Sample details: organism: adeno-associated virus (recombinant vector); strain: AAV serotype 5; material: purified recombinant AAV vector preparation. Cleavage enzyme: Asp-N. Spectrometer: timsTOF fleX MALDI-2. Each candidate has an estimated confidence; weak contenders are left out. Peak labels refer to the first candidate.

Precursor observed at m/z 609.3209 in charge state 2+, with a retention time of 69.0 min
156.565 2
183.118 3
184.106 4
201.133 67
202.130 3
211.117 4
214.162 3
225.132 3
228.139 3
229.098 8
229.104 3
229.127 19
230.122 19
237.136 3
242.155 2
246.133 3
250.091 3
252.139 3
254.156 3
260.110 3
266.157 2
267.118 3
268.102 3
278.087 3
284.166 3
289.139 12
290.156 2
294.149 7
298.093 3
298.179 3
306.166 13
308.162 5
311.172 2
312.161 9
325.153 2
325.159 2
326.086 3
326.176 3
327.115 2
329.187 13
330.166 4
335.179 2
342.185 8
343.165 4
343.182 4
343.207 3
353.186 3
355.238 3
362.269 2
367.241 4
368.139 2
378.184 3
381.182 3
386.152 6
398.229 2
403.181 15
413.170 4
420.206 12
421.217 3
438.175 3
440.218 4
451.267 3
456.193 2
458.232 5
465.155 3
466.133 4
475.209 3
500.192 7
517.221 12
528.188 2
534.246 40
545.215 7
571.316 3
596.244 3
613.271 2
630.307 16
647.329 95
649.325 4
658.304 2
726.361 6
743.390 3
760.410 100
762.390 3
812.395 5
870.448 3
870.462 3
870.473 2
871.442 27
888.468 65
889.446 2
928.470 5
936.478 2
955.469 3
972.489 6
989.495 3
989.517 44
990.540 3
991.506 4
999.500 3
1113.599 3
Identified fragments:
420.206 → y3 +NMR
534.246 → y4 +N
647.329 → y5 +L
760.410 → y6 +L
888.468 → y7 +Q
989.517 → y8 +T
330.166 → b3 +DLT
458.232 → b4 +Q
571.316 → b5 +L
403.181 → y3-NH3
517.221 → y4-NH3
630.307 → y5-NH3
743.390 → y6-NH3
871.442 → y7-NH3
972.489 → y8-NH3
312.161 → b3-H2O
440.218 → b4-H2O
Possible sequences:
1) DLTQLLNNMR [almost certain]
Modified residues: none | Elemental formula: C50H88N16O17S | Intensity explained: 54% | Cleavages seen: 6 of 9 | Observed mass: 1216.627 Da | Cleavage: one end was not made by the enzyme